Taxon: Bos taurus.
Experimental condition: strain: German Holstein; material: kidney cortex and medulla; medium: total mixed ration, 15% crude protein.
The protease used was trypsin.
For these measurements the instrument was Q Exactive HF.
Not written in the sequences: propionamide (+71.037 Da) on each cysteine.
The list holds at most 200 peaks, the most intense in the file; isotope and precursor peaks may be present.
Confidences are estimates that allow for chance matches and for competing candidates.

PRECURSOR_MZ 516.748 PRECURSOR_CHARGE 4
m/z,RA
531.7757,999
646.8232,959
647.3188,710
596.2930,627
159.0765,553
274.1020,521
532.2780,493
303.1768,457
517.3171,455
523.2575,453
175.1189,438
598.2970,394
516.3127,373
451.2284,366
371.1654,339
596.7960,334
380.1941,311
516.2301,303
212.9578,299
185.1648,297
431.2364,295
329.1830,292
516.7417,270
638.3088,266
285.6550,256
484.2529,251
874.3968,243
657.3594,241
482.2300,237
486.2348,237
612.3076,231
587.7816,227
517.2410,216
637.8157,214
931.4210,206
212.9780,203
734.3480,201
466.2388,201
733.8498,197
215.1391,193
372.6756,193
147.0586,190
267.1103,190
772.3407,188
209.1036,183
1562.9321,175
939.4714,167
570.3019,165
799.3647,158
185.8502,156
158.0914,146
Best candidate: LEHAFCTETRPYNQGAR (almost certain, 99%)
Mods: only the fixed ones
Theoretical neutral mass: 2062.9643 Da
Share of listed intensity explained: 59%
Backbone bonds with an ion: 9 of 16
Source protein: Methylthioribose-1-phosphate isomerase (MRI1, Q2NL31)
Protein positions: 194-210
Protein's organism: Bos taurus
Stretches of unproven order: L1-H3, T9-N13, G15-A16
Marked peaks:
y9²⁺ 531.7757
y11²⁺ 646.8232
y11²⁺ M+1 647.3188
y10²⁺ 596.2930
y9²⁺ M+1 532.2780
y3 303.1768
y9-NH3²⁺ 523.2575
y1 175.1189
b5 598.2970
b4 451.2284
internal NQGA 371.1654
y10²⁺ M+1 596.7960
b3 380.1941
y4 431.2364
y11-NH3²⁺ 638.3088
internal ETRP 484.2529
y10-NH3²⁺ 587.7816
y11-H2O²⁺ 637.8157
y12²⁺ M+1 734.3480
y12²⁺ 733.8498
a2 215.1391
internal EH 267.1103
b6 772.3407
internal HA 209.1036
a5 570.3019
y1-NH3 158.0914